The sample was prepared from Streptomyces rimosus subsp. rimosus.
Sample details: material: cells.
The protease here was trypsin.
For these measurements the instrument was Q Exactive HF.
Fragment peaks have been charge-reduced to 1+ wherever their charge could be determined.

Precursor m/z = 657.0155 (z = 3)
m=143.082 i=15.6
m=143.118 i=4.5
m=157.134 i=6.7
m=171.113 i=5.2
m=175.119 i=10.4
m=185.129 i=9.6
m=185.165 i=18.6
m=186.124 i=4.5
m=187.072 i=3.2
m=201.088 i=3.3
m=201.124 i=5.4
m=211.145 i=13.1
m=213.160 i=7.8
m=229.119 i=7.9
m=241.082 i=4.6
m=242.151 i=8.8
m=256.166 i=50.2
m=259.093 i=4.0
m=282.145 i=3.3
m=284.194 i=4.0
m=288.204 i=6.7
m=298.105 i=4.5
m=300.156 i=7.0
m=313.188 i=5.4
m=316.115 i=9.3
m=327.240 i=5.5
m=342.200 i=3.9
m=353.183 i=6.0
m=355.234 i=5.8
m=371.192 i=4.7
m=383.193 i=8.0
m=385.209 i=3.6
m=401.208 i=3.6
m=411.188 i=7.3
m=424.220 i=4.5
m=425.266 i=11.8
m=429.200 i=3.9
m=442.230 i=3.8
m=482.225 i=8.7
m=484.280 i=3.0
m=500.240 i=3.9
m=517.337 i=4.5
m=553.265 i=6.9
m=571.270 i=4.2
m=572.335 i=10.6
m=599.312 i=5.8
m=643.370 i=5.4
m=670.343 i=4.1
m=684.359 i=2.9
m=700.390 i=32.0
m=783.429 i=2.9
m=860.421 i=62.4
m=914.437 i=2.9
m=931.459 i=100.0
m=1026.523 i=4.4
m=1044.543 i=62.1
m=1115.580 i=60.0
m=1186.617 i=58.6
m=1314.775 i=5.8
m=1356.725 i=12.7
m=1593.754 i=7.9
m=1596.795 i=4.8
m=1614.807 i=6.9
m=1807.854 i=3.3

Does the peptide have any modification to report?
Yes. Mods: carbamidomethylation on C13.

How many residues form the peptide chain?
Number of residues: 19.

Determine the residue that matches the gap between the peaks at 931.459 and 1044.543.
That is a gap of 113.084, so it matches leucine or isoleucine (L/I) (residue mass 113.084).

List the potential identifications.
AALVEEGLAALAC[Carbamidomethyl]GAFHIR [near certain]

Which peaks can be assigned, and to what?
175.119 y1, 288.204 y2, 425.266 y3, 572.335 y4, 643.370 y5, 700.390 y6, 860.421 y7, 931.459 y8, 1044.543 y9, 1115.580 y10, 1186.617 y11, 1356.725 y13, 1614.807 y15, 143.082 b2, 256.166 b3, 355.234 b4, 484.280 b5, 670.343 b7, 783.429 b8, 914.437 y8-NH3, 1596.795 y15-H2O, 327.240 a4, 143.118 int GL-CO, 157.134 int AL-CO, 171.113 int GL, 185.129 int AL, 185.165 int LV-CO, 187.072 int EG, 201.124 int VE-CO, 213.160 int LV, 229.119 int VE, 241.082 int EE-H2O, 242.151 int GLA, 259.093 int EE, 282.145 int EGL-H2O, 298.105 int EEG-H2O, 300.156 int EGL, 313.188 int GLAA, 316.115 int EEG, 371.192 int EGLA, 429.200 int EEGL

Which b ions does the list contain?
b2, b3, b4, b5, b7 and b8.

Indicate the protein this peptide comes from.
Argininosuccinate synthase (argG2, A0ABY3ZE20), residues 81 to 99.